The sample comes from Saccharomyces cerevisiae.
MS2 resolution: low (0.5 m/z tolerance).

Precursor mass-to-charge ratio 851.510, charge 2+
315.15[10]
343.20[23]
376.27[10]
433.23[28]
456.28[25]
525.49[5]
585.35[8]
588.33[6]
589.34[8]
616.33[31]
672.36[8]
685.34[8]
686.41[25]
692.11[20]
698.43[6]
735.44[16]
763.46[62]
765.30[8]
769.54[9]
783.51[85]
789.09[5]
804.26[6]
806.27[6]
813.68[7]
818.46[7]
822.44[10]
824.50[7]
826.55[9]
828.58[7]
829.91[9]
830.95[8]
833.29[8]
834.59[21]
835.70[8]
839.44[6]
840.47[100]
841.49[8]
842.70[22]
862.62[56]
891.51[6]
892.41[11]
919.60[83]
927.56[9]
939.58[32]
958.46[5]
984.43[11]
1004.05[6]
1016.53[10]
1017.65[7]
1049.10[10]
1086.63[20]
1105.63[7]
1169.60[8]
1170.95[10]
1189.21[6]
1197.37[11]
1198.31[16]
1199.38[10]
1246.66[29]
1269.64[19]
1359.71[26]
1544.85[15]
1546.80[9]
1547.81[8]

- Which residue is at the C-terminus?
  K (lysine).

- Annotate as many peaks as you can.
  y1 = 376.27 | y2 = 433.23 | y4 = 589.34 | y5 = 686.41 | y6 = 783.51 | y7 = 840.47 | y8 = 939.58 | y9 = 1086.63 | y10 = 1246.66 | y11 = 1359.71 | b1 = 343.20 | b2 = 456.28 | b3 = 616.33 | b4 = 763.46 | b5 = 862.62 | b6 = 919.60 | b7 = 1016.53 | b10 = 1269.64 | y7-H2O = 822.44 | a1 = 315.15 | a3 = 588.33 | a4 = 735.44 | a6 = 891.51 | parent-H2O++ = 842.70 | y7 iso1 = 841.49 | b7 iso1 = 1017.65

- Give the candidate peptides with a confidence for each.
  (+229.16)-IIC(+57.02)FVGPPGVGK(+229.16)
Certainty: near certain, 99%
Competing matches: -

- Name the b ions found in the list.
  b1, b2, b3, b4, b5, b6, b7 and b10.

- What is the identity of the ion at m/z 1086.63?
  The peak at m/z 1086.63 is assigned to y9, which represents the last 9 residues (FVGPPGVGK), charge 1+.

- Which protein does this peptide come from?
  Lon protease homolog, mitochondrial (PIM1, P36775), residues 627 to 638.